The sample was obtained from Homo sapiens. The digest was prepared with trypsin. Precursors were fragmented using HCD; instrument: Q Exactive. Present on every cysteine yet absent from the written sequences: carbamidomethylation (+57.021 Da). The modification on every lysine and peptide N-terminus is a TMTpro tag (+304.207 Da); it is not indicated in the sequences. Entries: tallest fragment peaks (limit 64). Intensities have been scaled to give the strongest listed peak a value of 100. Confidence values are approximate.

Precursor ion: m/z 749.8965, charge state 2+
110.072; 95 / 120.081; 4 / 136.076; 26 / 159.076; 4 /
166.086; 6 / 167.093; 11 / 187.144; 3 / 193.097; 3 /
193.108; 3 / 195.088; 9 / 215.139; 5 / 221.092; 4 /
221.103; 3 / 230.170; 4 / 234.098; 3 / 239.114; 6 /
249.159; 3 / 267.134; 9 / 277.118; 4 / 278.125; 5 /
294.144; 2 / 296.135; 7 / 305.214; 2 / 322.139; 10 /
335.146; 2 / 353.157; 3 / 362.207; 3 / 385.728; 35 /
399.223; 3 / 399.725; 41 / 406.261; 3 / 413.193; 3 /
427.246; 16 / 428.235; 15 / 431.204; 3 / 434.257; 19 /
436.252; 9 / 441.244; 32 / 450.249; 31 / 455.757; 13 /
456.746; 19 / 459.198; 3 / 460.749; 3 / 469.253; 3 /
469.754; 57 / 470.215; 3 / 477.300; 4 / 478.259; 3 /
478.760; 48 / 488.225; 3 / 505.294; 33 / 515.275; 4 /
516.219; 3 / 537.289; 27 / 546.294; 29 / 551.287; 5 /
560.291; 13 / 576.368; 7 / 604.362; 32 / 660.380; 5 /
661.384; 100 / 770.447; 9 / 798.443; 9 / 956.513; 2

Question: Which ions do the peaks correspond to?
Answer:
166.086 y1 +F
267.134 y2 +T
434.257 b1 +E
505.294 b2 +A
604.362 b3 +V
661.384 b4 +G
798.443 b5 +H
399.725 b5(2+)
450.249 b6(2+) +T
956.513 b7 +G
478.760 b7(2+)
560.291 b8(2+) +Y
362.207 y3-H2O
441.244 b6-H2O(2+)
469.754 b7-H2O(2+)
551.287 b8-H2O(2+)
406.261 a1
477.300 a2
576.368 a3
770.447 a5
159.076 internal TG
167.093 internal GH-CO
187.144 internal LT-CO
193.097 internal GY-CO
195.088 internal GH
215.139 internal LT
221.092 internal GY
221.103 internal HT-H2O
239.114 internal HT
278.125 internal GHT-H2O
296.135 internal GHT
322.139 internal TGY
353.157 internal GHTG
459.198 internal HTGY
110.072 H immonium
120.081 F immonium
136.076 Y immonium
305.214 intact tag

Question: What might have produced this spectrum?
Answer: EAVGHTGYLTF, probability 0.99

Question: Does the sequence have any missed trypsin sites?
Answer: No.